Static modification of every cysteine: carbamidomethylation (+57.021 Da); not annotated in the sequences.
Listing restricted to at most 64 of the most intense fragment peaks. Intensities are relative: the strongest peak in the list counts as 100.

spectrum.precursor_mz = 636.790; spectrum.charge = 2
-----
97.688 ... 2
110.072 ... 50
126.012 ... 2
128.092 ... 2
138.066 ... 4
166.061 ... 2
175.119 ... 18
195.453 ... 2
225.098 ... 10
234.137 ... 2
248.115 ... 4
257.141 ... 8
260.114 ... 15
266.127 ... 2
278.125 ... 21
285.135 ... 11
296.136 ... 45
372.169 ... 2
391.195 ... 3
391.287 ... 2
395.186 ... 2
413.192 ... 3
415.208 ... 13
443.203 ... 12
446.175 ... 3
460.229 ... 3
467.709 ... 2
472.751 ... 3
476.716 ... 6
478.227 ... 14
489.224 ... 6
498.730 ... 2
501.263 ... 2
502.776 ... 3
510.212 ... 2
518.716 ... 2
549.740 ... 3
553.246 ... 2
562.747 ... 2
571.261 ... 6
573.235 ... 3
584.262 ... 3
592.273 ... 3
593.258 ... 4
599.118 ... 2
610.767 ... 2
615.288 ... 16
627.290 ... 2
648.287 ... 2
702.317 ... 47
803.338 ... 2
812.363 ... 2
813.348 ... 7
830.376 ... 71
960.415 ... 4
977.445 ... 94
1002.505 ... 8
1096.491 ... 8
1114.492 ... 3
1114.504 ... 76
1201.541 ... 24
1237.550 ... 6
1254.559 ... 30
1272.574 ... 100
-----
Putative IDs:
1. ASHFQSHSSER, 0.99
Monoisotopic mass: 1271.5643 Da
Backbone bonds with an ion: 9 of 10
Protein's organism: Homo sapiens
Neutral mass: 1271.565 Da
Marked peaks: immonium H 110.07 | y1 175.12 | int. SH 225.10 | int. HF-CO 257.14 | b3-H2O 278.13 | int. HF 285.14 | b3 296.14 | int. SHF 372.17 | y3 391.20 | int. HFQ 413.19 | a4 415.21 | b4 443.20 | y4 478.23 | y8++ 489.22 | b10++ 549.74 | b5-H2O 553.25 | b5 571.26 | y10-H2O++ 592.27 | y5 615.29 | y6 702.32 | y7-H2O 812.36 | y7-NH3 813.35 | y7 830.38 | y8-NH3 960.42 | y8 977.45 | y9-H2O 1096.49 | y9 1114.50 | y10 1201.54 | precursor 1272.57

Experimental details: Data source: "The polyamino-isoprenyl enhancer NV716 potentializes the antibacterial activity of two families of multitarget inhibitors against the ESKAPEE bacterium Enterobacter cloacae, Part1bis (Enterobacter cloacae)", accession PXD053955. organism=Enterobacter cloacae. Conditions of this sample: strain: ATCC 23355; material: cell lysate; extract: streptavidin enrichment of click-labelled proteins. Proteolysis was carried out with trypsin. The spectra were recorded on Q Exactive Plus. Fragment peaks have been charge-reduced to 1+ wherever their charge could be determined.